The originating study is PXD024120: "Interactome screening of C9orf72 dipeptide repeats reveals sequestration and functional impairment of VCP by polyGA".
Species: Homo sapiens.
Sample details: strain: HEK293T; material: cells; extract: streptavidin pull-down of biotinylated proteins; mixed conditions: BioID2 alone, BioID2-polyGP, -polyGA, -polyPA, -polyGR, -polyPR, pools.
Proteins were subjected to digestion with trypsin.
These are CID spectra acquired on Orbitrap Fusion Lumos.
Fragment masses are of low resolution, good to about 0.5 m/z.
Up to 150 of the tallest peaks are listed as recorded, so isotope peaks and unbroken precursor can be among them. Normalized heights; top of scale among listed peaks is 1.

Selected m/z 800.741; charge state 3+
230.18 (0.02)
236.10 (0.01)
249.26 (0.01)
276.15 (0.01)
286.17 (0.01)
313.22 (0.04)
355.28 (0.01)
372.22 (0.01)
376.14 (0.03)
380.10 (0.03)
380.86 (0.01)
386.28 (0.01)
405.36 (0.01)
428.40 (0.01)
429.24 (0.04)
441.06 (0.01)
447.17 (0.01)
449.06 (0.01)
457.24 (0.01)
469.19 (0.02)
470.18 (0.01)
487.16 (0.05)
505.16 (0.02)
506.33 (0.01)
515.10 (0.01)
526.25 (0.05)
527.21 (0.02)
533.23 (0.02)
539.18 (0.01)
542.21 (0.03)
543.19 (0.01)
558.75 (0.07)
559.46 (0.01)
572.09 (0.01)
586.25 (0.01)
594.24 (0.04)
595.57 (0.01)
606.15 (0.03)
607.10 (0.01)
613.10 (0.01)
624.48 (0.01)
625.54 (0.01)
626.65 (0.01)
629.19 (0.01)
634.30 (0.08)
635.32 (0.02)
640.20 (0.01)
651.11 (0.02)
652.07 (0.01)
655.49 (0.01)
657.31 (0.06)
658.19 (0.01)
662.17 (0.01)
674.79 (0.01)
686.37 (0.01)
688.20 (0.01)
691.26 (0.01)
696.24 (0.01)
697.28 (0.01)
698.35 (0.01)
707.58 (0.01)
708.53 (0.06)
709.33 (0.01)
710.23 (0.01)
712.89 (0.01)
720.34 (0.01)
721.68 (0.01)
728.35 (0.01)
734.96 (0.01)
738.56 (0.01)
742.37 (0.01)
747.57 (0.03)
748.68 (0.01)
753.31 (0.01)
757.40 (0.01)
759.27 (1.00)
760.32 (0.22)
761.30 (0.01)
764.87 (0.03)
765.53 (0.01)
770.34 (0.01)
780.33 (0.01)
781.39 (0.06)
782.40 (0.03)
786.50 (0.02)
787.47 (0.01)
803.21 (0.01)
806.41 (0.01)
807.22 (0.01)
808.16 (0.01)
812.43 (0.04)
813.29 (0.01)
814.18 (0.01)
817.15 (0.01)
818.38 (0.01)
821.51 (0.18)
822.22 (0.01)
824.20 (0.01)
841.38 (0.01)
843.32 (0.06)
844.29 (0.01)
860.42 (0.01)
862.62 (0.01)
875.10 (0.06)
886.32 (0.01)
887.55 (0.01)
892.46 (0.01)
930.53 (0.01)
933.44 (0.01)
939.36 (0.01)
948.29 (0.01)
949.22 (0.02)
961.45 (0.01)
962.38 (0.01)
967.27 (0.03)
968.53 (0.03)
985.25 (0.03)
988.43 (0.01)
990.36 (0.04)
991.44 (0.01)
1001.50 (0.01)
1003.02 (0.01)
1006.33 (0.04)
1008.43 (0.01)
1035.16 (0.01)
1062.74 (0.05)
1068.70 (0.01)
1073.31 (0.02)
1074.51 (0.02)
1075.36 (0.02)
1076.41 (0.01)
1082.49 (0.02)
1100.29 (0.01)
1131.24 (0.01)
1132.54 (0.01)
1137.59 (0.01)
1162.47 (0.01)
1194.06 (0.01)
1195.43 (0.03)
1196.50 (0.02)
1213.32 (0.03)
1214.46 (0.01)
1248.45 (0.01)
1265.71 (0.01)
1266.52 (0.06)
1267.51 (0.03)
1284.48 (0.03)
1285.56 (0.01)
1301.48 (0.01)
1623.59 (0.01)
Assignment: EFLDFFWDIAK[+229.1629]PEQETR (0.99)
Mods: a TMT 6/10/11-plex tag on K11
Protein match: Myb-binding protein 1A (MYBBP1A, Q9BQG0)
Location: 34-50
Organism: Homo sapiens
Order taken from the database: E1-F2, D4-F5, F6-W7, P12-E13, Q14-R17
Assigned peaks: 380.10 y6++ | 487.16 b4-H2O | 533.23 y4 | 558.75 y7++ | 594.24 y8++ | 651.11 y9++ | 708.53 y10++ | 759.27 y6 | 760.32 y6 iso1 | 781.39 b6-H2O | 782.40 b6-H2O iso1 | 812.43 b11-H2O++ | 821.51 b11++ | 875.10 y12++ | 985.25 b7 | 1006.33 y14++ | 1062.74 y15++ | 1266.52 b10-H2O | 1267.51 b10-H2O iso1 | 1284.48 b10 | 1285.56 b10 iso1